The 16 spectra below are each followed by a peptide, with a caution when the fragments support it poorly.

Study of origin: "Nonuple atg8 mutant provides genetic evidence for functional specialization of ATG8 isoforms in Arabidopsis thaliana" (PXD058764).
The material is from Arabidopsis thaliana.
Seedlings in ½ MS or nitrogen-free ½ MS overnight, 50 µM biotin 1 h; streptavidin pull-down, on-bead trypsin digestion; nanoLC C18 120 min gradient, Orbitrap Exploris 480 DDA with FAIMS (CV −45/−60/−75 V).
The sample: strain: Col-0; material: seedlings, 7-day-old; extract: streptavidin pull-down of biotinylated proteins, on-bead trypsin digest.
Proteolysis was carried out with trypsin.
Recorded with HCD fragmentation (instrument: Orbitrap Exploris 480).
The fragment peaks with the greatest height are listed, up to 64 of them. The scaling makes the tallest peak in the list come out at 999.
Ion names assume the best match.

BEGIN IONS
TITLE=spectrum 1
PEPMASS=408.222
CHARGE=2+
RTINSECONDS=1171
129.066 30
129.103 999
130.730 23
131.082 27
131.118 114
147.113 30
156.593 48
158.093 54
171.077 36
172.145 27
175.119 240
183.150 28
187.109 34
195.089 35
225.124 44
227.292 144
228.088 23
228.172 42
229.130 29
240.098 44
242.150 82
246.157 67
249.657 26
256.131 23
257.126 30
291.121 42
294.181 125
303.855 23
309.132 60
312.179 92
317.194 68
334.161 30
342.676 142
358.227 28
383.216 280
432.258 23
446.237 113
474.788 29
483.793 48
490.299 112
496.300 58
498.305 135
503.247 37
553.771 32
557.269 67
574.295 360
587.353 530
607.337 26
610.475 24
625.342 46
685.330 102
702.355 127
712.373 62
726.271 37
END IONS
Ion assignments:
| m/z | ion |
|---|---|
| 158.093 | y1-NH3+ |
| 175.119 | y1+ |
| 225.124 | b2-NH3+ |
| 229.130 | y2-NH3+ |
| 242.150 | b2+ |
| 246.157 | y2+ |
| 317.194 | y3+ |
| 342.676 | y6-H2O++ |
| 446.237 | y4+ |
| 557.269 | y5-NH3+ |
| 574.295 | y5+ |
| 685.330 | y6-NH3+ |
| 702.355 | y6+ |
Peptide candidates: {"IQQEAAR": "almost certain"}

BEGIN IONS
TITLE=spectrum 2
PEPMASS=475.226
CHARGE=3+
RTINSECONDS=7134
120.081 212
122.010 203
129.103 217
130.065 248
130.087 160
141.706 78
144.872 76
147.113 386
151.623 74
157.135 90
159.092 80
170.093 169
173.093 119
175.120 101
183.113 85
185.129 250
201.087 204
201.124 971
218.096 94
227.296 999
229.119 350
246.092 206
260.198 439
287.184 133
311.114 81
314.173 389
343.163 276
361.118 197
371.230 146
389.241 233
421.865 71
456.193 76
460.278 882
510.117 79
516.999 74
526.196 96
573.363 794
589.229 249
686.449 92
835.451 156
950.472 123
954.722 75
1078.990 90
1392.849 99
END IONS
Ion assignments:
| m/z | ion |
|---|---|
| 129.103 | y1-H2O+ |
| 130.087 | y1-NH3+ |
| 147.113 | y1+ |
| 157.135 | IA-CO internal |
| 173.093 | AE-CO internal |
| 185.129 | IA internal |
| 201.087 | AE internal |
| 201.124 | a2+ |
| 218.096 | NM-CO internal |
| 229.119 | b2+ |
| 246.092 | NM internal |
| 260.198 | y2+ |
| 287.184 | y5++ |
| 314.173 | IAE internal |
| 343.163 | b3+ |
| 361.118 | NMD internal |
| 371.230 | y3-H2O+ |
| 389.241 | y3+ |
| 456.193 | b4-H2O+ |
| 460.278 | y4+ |
| 510.117 | NMDC[Methylthio] internal |
| 573.363 | y5+ |
| 589.229 | b5+ |
| 686.449 | y6+ |
| 835.451 | y7+ |
| 950.472 | y8+ |
Peptide candidates: {"DLNMDC[Methylthio]IIAEIK": "almost certain"}

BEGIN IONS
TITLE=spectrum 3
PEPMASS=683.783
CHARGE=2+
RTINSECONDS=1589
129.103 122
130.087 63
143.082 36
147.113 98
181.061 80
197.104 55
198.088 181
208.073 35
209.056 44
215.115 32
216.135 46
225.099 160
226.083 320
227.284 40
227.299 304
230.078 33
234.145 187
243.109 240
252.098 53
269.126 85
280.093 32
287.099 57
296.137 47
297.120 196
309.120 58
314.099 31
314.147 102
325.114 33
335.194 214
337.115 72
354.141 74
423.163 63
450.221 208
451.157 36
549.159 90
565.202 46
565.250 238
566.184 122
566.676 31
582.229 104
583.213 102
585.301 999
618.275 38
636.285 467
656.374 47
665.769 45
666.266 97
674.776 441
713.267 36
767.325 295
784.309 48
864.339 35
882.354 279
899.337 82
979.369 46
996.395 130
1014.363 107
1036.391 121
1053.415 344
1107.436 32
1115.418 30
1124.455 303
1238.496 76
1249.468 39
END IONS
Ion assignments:
| m/z | ion |
|---|---|
| 129.103 | y1-H2O+ |
| 130.087 | y1-NH3+ |
| 147.113 | y1+ |
| 215.115 | a2+ |
| 216.135 | y2-H2O+ |
| 225.099 | b2-H2O+ |
| 226.083 | b2-NH3+ |
| 230.078 | ND internal |
| 234.145 | y2+ |
| 243.109 | b2+ |
| 287.099 | GND internal |
| 296.137 | b3-H2O+ |
| 297.120 | b3-NH3+ |
| 314.147 | b3+ |
| 335.194 | y3+ |
| 354.141 | b4-NH3+ |
| 450.221 | y4+ |
| 565.250 | y5+ |
| 582.229 | b6-H2O+ |
| 583.213 | b6-NH3+ |
| 618.275 | y6-H2O+ |
| 636.285 | y6+ |
| 674.776 | p-H2O++ |
| 713.267 | b7-H2O+ |
| 767.325 | y7+ |
| 784.309 | b8-H2O+ |
| 864.339 | y8-H2O+ |
| 882.354 | y8+ |
| 899.337 | b9-H2O+ |
| 979.369 | y9-NH3+ |
| 996.395 | y9+ |
| 1014.363 | b10-H2O+ |
| 1036.391 | y10-NH3+ |
| 1053.415 | y10+ |
| 1107.436 | y11-NH3+ |
| 1115.418 | b11-H2O+ |
| 1124.455 | y11+ |
| 1238.496 | y12+ |
Peptide candidates: {"QNAGNDMADDTSK": "almost certain"}

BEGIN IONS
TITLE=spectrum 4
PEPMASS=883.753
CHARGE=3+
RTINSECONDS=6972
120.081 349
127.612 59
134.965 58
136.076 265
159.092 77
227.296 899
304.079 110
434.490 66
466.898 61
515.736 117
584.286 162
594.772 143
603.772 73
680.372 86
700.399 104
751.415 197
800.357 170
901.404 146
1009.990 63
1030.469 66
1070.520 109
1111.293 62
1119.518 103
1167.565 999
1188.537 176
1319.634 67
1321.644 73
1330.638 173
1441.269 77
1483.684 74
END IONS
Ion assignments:
| m/z | ion |
|---|---|
| 120.081 | immonium F |
| 136.076 | immonium Y |
| 304.079 | PGC[Methylthio] internal |
| 515.736 | b9-H2O++ |
| 584.286 | y11++ |
| 594.772 | b11-H2O++ |
| 603.772 | b11++ |
| 680.372 | y6+ |
| 751.415 | y7+ |
| 800.357 | b7+ |
| 901.404 | b8+ |
| 1030.469 | b9-H2O+ |
| 1070.520 | y10+ |
| 1119.518 | b10+ |
| 1167.565 | y11+ |
| 1188.537 | b11-H2O+ |
| 1319.634 | b12+ |
| 1330.638 | y12+ |
Peptide candidates: {"FHEETGVTFASLYPGC[Methylthio]IASTGLFR": "highly likely"}

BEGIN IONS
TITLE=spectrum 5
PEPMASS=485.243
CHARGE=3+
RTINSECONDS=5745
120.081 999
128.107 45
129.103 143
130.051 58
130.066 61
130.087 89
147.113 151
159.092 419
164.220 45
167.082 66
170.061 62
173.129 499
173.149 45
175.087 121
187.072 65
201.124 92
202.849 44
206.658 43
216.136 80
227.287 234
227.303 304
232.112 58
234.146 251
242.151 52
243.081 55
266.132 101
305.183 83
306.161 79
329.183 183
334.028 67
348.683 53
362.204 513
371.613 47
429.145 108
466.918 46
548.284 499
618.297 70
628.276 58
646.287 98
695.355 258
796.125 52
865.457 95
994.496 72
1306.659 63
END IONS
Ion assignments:
| m/z | ion |
|---|---|
| 120.081 | immonium F |
| 129.103 | y1-H2O+ |
| 130.087 | y1-NH3+ |
| 147.113 | y1+ |
| 159.092 | immonium W |
| 173.129 | a2+ |
| 187.072 | EG internal |
| 201.124 | b2+ |
| 216.136 | y2-H2O+ |
| 234.146 | y2+ |
| 242.151 | IQ internal |
| 266.132 | y5-NH3++ |
| 305.183 | y3+ |
| 329.183 | b3+ |
| 362.204 | y4+ |
| 548.284 | y5+ |
| 618.297 | y11-H2O++ |
| 628.276 | b6-H2O+ |
| 646.287 | b6+ |
| 695.355 | y6+ |
| 865.457 | y8+ |
| 994.496 | y9+ |
Peptide candidates: {"SIQMEGLFWGASK": "almost certain"}

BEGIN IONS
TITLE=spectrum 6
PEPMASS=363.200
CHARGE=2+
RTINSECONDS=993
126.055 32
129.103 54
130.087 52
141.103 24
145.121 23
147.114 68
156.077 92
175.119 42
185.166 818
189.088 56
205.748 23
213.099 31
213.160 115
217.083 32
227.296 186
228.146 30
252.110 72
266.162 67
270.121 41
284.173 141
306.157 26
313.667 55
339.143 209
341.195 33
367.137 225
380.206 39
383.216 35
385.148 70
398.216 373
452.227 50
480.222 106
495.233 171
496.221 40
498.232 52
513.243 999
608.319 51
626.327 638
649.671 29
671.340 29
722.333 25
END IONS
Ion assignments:
| m/z | ion |
|---|---|
| 129.103 | y1-H2O+ |
| 130.087 | y1-NH3+ |
| 147.114 | y1+ |
| 185.166 | a2+ |
| 213.160 | b2+ |
| 252.110 | GGH internal |
| 266.162 | y2-H2O+ |
| 284.173 | y2+ |
| 313.667 | y6++ |
| 341.195 | y3+ |
| 367.137 | DGGH internal |
| 380.206 | y4-H2O+ |
| 398.216 | y4+ |
| 495.233 | y5-H2O+ |
| 496.221 | y5-NH3+ |
| 513.243 | y5+ |
| 608.319 | y6-H2O+ |
| 626.327 | y6+ |
Peptide candidates: {"VLDGGHK": "almost certain"}

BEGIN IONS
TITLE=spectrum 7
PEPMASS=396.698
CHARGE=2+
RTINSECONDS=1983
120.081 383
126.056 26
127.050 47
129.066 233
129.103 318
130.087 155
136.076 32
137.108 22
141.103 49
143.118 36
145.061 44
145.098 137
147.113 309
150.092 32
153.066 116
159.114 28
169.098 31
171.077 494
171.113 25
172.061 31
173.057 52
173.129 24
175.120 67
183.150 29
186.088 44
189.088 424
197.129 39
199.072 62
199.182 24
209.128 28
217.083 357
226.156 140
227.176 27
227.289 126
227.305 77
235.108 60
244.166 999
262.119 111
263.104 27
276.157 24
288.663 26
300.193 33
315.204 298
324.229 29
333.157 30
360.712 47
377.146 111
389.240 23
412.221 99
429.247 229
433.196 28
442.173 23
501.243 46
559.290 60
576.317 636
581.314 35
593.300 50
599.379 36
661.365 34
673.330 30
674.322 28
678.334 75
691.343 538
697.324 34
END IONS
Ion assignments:
| m/z | ion |
|---|---|
| 120.081 | immonium F |
| 129.103 | y1-H2O+ |
| 130.087 | y1-NH3+ |
| 141.103 | AP-CO internal |
| 147.113 | y1+ |
| 169.098 | AP internal |
| 186.088 | NA internal |
| 189.088 | a2+ |
| 199.072 | b2-H2O+ |
| 217.083 | b2+ |
| 226.156 | y2-H2O+ |
| 235.108 | DF-CO internal |
| 244.166 | y2+ |
| 262.119 | FN internal |
| 263.104 | DF internal |
| 288.663 | y5++ |
| 315.204 | y3+ |
| 333.157 | FNA internal |
| 377.146 | DFN internal |
| 412.221 | y4-NH3+ |
| 429.247 | y4+ |
| 559.290 | y5-NH3+ |
| 576.317 | y5+ |
| 673.330 | y6-H2O+ |
| 674.322 | y6-NH3+ |
| 691.343 | y6+ |
Peptide candidates: {"TDFNAPK": "almost certain"}

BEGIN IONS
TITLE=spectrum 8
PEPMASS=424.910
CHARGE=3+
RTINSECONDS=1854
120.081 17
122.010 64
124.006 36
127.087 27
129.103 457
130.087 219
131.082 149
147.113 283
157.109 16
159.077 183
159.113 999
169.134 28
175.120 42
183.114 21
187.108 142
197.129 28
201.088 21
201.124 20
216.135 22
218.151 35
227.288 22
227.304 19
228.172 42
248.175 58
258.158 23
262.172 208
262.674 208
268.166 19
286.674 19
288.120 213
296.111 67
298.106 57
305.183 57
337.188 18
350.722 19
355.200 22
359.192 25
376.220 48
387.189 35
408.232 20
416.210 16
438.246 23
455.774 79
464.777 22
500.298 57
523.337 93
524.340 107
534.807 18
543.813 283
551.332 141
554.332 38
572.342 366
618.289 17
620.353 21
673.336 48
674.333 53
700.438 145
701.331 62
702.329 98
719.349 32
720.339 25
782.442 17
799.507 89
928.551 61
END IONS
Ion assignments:
| m/z | ion |
|---|---|
| 129.103 | y1-H2O+ |
| 130.087 | y1-NH3+ |
| 131.082 | SA-CO internal |
| 147.113 | y1+ |
| 159.077 | SA internal |
| 159.113 | a2+ |
| 169.134 | PV-CO internal |
| 187.108 | b2+ |
| 197.129 | PV internal |
| 201.088 | AE internal |
| 201.124 | y2-NH3+ |
| 218.151 | y2+ |
| 228.172 | VK internal |
| 268.166 | PVA internal |
| 286.674 | y6++ |
| 288.120 | SAE internal |
| 305.183 | y3+ |
| 350.722 | y7++ |
| 355.200 | PVAS internal |
| 359.192 | y4-NH3+ |
| 376.220 | y4+ |
| 387.189 | VSAE internal |
| 455.774 | y9-H2O++ |
| 464.777 | y9++ |
| 500.298 | y10++ |
| 534.807 | y11-H2O++ |
| 543.813 | y11++ |
| 554.332 | y6-H2O+ |
| 572.342 | y6+ |
| 700.438 | y7+ |
| 799.507 | y8+ |
| 928.551 | y9+ |
Peptide candidates: {"SVSAEVKPVASAK": "almost certain"}

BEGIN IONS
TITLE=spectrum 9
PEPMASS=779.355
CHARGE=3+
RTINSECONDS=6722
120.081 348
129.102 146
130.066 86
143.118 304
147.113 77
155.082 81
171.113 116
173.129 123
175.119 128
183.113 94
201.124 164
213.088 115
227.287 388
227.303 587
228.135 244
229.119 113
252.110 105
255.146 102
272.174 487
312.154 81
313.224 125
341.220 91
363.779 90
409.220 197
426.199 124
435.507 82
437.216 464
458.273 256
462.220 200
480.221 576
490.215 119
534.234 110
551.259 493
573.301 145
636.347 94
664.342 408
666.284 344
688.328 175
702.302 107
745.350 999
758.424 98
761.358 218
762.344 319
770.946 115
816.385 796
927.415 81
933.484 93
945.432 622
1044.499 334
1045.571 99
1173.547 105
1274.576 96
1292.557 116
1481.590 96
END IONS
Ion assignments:
| m/z | ion |
|---|---|
| 120.081 | immonium F |
| 143.118 | a2+ |
| 171.113 | b2+ |
| 175.119 | y1+ |
| 201.124 | EV-CO internal |
| 213.088 | PD internal |
| 228.135 | b3+ |
| 229.119 | EV internal |
| 255.146 | y2-NH3+ |
| 272.174 | y2+ |
| 312.154 | PDV internal |
| 313.224 | a4+ |
| 341.220 | b4+ |
| 426.199 | PDVN internal |
| 458.273 | y4+ |
| 462.220 | a5+ |
| 490.215 | b5+ |
| 573.301 | y5+ |
| 688.328 | y6+ |
| 702.302 | b7+ |
| 745.350 | y7+ |
| 816.385 | y8+ |
| 927.415 | y9-H2O+ |
| 945.432 | y9+ |
| 1044.499 | y10+ |
| 1173.547 | y11+ |
| 1274.576 | y12+ |
| 1292.557 | b12+ |
Peptide candidates: {"GLGLC[Methylthio]PDVNFTEVEAGDDSVPR": "almost certain"}

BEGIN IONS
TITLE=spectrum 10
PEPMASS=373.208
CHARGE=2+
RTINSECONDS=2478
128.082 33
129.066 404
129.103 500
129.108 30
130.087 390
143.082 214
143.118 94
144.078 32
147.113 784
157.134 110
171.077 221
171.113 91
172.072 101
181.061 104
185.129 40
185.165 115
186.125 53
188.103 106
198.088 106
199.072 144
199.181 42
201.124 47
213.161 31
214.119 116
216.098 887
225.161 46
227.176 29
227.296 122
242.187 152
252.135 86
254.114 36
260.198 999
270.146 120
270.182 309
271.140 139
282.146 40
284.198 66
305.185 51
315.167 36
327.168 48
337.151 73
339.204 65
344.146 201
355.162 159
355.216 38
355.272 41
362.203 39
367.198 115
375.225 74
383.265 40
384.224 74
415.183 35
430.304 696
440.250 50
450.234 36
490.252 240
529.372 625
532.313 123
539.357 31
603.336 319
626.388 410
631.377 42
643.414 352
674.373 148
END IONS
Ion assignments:
| m/z | ion |
|---|---|
| 129.103 | y1-H2O+ |
| 130.087 | y1-NH3+ |
| 143.082 | b2+ |
| 147.113 | y1+ |
| 242.187 | y2-H2O+ |
| 260.198 | y2+ |
| 344.146 | IDD internal |
| 375.225 | y3+ |
| 415.183 | AIDD internal |
| 490.252 | y4+ |
| 603.336 | y5+ |
| 674.373 | y6+ |
Peptide candidates: {"AAIDDLK": "about even", "AALDDLK": "about even"}
The sequence fits with Ile and with Leu.

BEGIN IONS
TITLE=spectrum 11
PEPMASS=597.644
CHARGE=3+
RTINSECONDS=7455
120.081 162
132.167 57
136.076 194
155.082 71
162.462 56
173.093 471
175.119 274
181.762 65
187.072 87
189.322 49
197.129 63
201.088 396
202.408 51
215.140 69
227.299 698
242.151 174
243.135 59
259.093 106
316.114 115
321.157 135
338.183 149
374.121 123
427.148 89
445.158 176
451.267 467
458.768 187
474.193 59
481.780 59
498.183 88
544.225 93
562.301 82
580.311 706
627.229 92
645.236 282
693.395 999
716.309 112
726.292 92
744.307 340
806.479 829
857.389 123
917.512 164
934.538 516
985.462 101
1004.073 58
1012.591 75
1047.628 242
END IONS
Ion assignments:
| m/z | ion |
|---|---|
| 136.076 | immonium Y |
| 173.093 | a2+ |
| 175.119 | y1+ |
| 187.072 | AD internal |
| 201.088 | b2+ |
| 215.140 | LE-CO internal |
| 242.151 | LQ internal |
| 243.135 | LE internal |
| 259.093 | EE internal |
| 316.114 | EAD internal |
| 321.157 | y2-NH3+ |
| 338.183 | y2+ |
| 374.121 | DEE internal |
| 445.158 | EADE internal |
| 451.267 | y3+ |
| 458.768 | y7-H2O++ |
| 498.183 | b5-H2O+ |
| 562.301 | y4-H2O+ |
| 580.311 | y4+ |
| 627.229 | b6-H2O+ |
| 645.236 | b6+ |
| 693.395 | y5+ |
| 716.309 | a7+ |
| 726.292 | b7-H2O+ |
| 744.307 | b7+ |
| 806.479 | y6+ |
| 857.389 | b8+ |
| 917.512 | y7-NH3+ |
| 934.538 | y7+ |
| 1047.628 | y8+ |
Peptide candidates: {"AEADEEVLQILELYR": "almost certain"}

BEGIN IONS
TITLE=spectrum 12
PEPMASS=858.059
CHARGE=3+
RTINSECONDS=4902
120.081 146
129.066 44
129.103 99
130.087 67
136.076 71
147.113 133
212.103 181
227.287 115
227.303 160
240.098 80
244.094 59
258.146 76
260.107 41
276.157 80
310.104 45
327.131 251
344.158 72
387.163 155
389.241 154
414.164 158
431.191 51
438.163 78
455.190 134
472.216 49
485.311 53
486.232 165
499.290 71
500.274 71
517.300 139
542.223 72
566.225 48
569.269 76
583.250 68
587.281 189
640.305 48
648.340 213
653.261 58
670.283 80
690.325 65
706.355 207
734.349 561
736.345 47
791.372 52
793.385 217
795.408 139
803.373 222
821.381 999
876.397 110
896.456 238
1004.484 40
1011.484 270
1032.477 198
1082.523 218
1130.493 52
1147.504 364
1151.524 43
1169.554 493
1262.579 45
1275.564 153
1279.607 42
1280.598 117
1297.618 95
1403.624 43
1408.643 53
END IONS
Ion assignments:
| m/z | ion |
|---|---|
| 120.081 | immonium F |
| 129.103 | y1-H2O+ |
| 130.087 | y1-NH3+ |
| 147.113 | y1+ |
| 212.103 | PN internal |
| 244.094 | DQ internal |
| 258.146 | y2-H2O+ |
| 260.107 | MQ internal |
| 276.157 | y2+ |
| 327.131 | PND internal |
| 344.158 | QQS internal |
| 387.163 | b3+ |
| 389.241 | y3+ |
| 414.164 | SPND internal |
| 455.190 | PNDQ internal |
| 486.232 | b4+ |
| 499.290 | y4-H2O+ |
| 500.274 | y4-NH3+ |
| 517.300 | y4+ |
| 569.269 | b5-H2O+ |
| 583.250 | PNDQQ internal |
| 587.281 | b5+ |
| 640.305 | y11-H2O++ |
| 648.340 | y5+ |
| 670.283 | PNDQQS internal |
| 706.355 | a6+ |
| 734.349 | b6+ |
| 793.385 | a7+ |
| 795.408 | y6+ |
| 803.373 | b7-H2O+ |
| 821.381 | b7+ |
| 876.397 | y15++ |
| 896.456 | y7+ |
| 1004.484 | a9+ |
| 1011.484 | y8+ |
| 1032.477 | b9+ |
| 1082.523 | y9+ |
| 1147.504 | b10+ |
| 1169.554 | y10+ |
| 1275.564 | b11+ |
| 1279.607 | y11-H2O+ |
| 1280.598 | y11-NH3+ |
| 1297.618 | y11+ |
| 1403.624 | b12+ |
| 1408.643 | y12-NH3+ |
Peptide candidates: {"RDDVTFSPNDQQSADTFMQLEK": "almost certain"}

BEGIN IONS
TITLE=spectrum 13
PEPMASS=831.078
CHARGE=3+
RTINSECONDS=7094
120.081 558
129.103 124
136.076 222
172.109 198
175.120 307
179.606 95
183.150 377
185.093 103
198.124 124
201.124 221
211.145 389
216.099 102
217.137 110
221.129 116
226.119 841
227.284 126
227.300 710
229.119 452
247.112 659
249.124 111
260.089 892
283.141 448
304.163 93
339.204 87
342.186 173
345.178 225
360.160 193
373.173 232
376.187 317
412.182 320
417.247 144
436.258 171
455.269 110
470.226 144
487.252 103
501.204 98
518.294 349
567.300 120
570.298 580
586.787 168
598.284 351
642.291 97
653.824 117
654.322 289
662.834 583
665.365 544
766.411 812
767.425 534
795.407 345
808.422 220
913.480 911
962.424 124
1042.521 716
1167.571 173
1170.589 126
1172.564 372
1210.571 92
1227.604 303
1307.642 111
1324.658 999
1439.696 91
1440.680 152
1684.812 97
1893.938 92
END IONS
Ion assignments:
| m/z | ion |
|---|---|
| 120.081 | immonium F |
| 175.120 | y1+ |
| 183.150 | LP-CO internal |
| 198.124 | PQ-CO internal |
| 201.124 | DL-CO internal |
| 211.145 | LP internal |
| 221.129 | FT-CO internal |
| 226.119 | PQ internal |
| 229.119 | DL internal |
| 249.124 | FT internal |
| 260.089 | b3+ |
| 283.141 | PGQ internal |
| 304.163 | y2+ |
| 339.204 | LPQ internal |
| 342.186 | PIM internal |
| 345.178 | a4+ |
| 360.160 | MLD internal |
| 373.173 | b4+ |
| 412.182 | PGQE internal |
| 417.247 | y3+ |
| 436.258 | LPQP internal |
| 455.269 | PIML internal |
| 470.226 | b5+ |
| 518.294 | y4+ |
| 567.300 | PQPIM internal |
| 570.298 | PIMLD internal |
| 598.284 | b6+ |
| 653.824 | y11-H2O++ |
| 654.322 | y11-NH3++ |
| 662.834 | y11++ |
| 665.365 | y5+ |
| 766.411 | y6+ |
| 808.422 | b8+ |
| 913.480 | y7+ |
| 1042.521 | y8+ |
| 1167.571 | b11+ |
| 1170.589 | y9+ |
| 1210.571 | y10-NH3+ |
| 1227.604 | y10+ |
| 1307.642 | y11-NH3+ |
| 1324.658 | y11+ |
| 1439.696 | y12+ |
| 1893.938 | y16+ |
Peptide candidates: {"SGDLPQPIMLDPGQEFTFTIER": "almost certain"}

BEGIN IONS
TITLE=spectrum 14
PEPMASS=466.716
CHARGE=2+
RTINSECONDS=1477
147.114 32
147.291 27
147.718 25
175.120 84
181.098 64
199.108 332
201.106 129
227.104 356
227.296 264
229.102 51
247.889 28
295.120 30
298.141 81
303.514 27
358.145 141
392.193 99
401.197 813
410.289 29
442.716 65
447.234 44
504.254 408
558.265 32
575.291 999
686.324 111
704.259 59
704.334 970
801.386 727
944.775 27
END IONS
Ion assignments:
| m/z | ion |
|---|---|
| 175.120 | y1+ |
| 199.108 | PE-CO internal |
| 201.106 | a2+ |
| 227.104 | PE internal |
| 229.102 | b2+ |
| 298.141 | PEA internal |
| 358.145 | b3+ |
| 392.193 | y8-H2O++ |
| 401.197 | y8++ |
| 447.234 | y4+ |
| 504.254 | y5+ |
| 558.265 | y6-NH3+ |
| 575.291 | y6+ |
| 686.324 | y7-H2O+ |
| 704.334 | y7+ |
| 801.386 | y8+ |
Peptide candidates: {"MPEAGGNTR": "almost certain"}

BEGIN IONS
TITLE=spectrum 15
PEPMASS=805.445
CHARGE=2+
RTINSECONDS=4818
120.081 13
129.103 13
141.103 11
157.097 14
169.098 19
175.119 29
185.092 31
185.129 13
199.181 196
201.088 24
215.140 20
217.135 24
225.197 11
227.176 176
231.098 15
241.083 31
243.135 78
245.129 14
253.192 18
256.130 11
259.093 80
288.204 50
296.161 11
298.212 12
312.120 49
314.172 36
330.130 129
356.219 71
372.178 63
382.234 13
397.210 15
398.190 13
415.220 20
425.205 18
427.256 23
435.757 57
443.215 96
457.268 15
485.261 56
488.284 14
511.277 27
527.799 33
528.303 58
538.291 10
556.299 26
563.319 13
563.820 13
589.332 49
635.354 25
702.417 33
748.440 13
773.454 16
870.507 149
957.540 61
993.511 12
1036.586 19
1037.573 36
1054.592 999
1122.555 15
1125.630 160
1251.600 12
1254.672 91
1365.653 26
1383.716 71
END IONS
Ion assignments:
| m/z | ion |
|---|---|
| 141.103 | AP-CO internal |
| 157.097 | PS-CO internal |
| 169.098 | AP internal |
| 175.119 | y1+ |
| 185.092 | PS internal |
| 185.129 | AL internal |
| 199.181 | a2+ |
| 201.088 | EA internal |
| 215.140 | LT internal |
| 227.176 | b2+ |
| 231.098 | EE-CO internal |
| 241.083 | EE-H2O internal |
| 243.135 | LE internal |
| 256.130 | APS internal |
| 259.093 | EE internal |
| 288.204 | y2+ |
| 296.161 | AEL-H2O internal |
| 312.120 | EEA-H2O internal |
| 314.172 | AEL internal |
| 330.130 | EEA internal |
| 356.219 | b3+ |
| 372.178 | LEE internal |
| 415.220 | LTAE internal |
| 435.757 | y8++ |
| 443.215 | LEEA internal |
| 457.268 | a4+ |
| 485.261 | b4+ |
| 488.284 | y4+ |
| 527.799 | y10++ |
| 528.303 | a5+ |
| 538.291 | b5-H2O+ |
| 556.299 | b5+ |
| 563.319 | y11++ |
| 563.820 | y11++ M+1 |
| 589.332 | y5+ |
| 702.417 | y6+ |
| 773.454 | y7+ |
| 870.507 | y8+ |
| 957.540 | y9+ |
| 1036.586 | y10-H2O+ |
| 1037.573 | y10-NH3+ |
| 1054.592 | y10+ |
| 1125.630 | y11+ |
| 1254.672 | y12+ |
| 1383.716 | y13+ |
Peptide candidates: {"LLEEAPSPALTAELR": "almost certain"}

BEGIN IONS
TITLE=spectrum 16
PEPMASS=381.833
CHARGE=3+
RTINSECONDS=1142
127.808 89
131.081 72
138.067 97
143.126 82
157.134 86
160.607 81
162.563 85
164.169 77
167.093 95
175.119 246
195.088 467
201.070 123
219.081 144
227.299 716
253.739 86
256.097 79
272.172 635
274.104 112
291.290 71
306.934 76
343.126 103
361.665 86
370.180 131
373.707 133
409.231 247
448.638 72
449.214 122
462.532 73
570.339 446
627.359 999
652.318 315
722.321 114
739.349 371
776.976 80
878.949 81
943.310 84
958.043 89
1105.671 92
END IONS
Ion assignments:
| m/z | ion |
|---|---|
| 175.119 | y1+ |
| 219.081 | a2+ |
| 272.172 | y2+ |
| 274.104 | DGT internal |
| 361.665 | y6-NH3++ |
| 370.180 | y6++ |
| 409.231 | y3+ |
| 449.214 | y8++ |
| 652.318 | y5+ |
| 722.321 | y6-NH3+ |
| 739.349 | y6+ |
Peptide candidates: {"MDGTSNEHPR": "almost certain"}